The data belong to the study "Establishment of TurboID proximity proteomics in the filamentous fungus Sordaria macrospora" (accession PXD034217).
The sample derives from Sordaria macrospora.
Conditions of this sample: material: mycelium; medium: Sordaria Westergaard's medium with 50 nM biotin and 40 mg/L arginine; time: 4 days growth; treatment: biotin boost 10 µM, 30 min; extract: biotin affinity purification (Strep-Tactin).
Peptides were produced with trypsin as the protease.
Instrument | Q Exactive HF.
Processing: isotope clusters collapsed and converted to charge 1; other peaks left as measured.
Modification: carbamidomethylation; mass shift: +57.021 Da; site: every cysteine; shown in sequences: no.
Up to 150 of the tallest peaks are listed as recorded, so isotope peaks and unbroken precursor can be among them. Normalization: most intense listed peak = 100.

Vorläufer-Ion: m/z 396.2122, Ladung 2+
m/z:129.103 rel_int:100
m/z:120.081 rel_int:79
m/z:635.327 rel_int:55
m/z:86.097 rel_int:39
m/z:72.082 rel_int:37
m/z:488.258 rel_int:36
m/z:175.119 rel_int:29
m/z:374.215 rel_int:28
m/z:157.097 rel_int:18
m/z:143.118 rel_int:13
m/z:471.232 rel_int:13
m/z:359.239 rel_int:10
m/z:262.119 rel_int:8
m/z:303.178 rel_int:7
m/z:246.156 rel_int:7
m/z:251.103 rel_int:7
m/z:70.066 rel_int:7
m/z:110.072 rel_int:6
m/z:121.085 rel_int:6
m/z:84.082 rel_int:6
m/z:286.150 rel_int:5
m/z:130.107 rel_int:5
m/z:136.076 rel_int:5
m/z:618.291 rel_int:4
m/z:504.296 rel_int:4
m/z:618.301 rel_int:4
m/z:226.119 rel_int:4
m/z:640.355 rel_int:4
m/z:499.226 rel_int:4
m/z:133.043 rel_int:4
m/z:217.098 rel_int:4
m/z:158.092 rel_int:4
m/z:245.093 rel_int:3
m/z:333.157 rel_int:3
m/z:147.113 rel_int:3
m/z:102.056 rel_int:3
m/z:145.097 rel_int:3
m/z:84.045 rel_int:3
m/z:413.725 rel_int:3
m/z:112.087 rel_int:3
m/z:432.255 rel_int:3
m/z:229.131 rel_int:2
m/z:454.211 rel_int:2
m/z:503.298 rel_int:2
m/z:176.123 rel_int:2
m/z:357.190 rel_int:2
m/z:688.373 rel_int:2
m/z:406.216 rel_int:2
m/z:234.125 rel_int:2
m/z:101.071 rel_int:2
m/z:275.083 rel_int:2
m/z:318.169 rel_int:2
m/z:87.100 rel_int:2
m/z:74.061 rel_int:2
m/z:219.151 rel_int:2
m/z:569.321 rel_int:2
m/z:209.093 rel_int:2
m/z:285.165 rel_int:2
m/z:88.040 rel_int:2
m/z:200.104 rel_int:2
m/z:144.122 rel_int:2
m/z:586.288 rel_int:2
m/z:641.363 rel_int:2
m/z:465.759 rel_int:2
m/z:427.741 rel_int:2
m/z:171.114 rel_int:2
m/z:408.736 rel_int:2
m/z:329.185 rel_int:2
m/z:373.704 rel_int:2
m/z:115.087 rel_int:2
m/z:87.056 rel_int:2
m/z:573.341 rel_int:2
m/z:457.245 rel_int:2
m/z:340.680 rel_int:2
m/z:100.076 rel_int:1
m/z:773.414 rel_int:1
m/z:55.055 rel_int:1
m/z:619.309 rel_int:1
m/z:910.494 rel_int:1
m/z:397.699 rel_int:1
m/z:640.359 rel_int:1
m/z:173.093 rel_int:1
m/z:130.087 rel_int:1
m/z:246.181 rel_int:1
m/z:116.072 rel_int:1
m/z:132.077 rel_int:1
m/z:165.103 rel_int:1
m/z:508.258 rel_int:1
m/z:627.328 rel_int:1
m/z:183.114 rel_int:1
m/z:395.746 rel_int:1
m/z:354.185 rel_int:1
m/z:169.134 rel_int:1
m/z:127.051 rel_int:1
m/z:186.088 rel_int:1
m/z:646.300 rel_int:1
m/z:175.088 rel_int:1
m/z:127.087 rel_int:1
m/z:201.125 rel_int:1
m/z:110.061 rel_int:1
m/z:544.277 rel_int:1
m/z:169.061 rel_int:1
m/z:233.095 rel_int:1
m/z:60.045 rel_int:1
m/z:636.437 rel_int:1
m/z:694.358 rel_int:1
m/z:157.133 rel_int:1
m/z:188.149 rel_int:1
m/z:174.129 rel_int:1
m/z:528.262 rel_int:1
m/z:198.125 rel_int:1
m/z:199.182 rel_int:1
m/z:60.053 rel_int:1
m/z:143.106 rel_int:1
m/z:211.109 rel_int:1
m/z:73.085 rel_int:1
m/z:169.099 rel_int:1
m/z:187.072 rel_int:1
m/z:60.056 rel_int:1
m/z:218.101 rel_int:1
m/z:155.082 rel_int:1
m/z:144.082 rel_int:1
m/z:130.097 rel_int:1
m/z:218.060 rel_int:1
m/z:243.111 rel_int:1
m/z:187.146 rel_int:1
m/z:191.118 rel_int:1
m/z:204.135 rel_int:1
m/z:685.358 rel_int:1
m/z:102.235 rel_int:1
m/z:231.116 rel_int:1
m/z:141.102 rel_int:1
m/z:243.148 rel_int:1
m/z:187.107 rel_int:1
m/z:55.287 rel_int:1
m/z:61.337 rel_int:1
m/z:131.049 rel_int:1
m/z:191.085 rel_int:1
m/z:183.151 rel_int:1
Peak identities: [(129.103, "a2"), (120.081, "imm F"), (635.327, "y5"), (72.082, "imm V"), (488.258, "y4"), (175.119, "y1"), (374.215, "y3"), (157.097, "b2"), (471.232, "b5-H2O"), (262.119, "int FN"), (303.178, "y2"), (121.085, "imm F 13C"), (130.107, "a2 13C"), (618.301, "y5-NH3"), (158.092, "y1-NH3"), (333.157, "int FNA"), (84.045, "imm Q-NH3"), (112.087, "imm R-NH3"), (176.123, "y1 13C"), (357.190, "y3-NH3"), (234.125, "int FN-CO"), (101.071, "imm Q"), (318.169, "y5(2+)"), (285.165, "y2-H2O"), (200.104, "int AQ"), (87.056, "imm N"), (619.309, "y5-NH3 13C"), (186.088, "int NA"), (73.085, "imm V 13C")]
Putative IDs:
- GVFNAQR [95%]
Molecular formula: C34H54N12O10; Calculated monoisotopic mass: 790.4086 Da; Explained intensity: 66%; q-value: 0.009; From protein: Malate dehydrogenase (SMACR_07106, A0A8S8ZPP0); Precursor neutral mass: 790.410 Da; Residues whose order the peaks leave open: G1-V2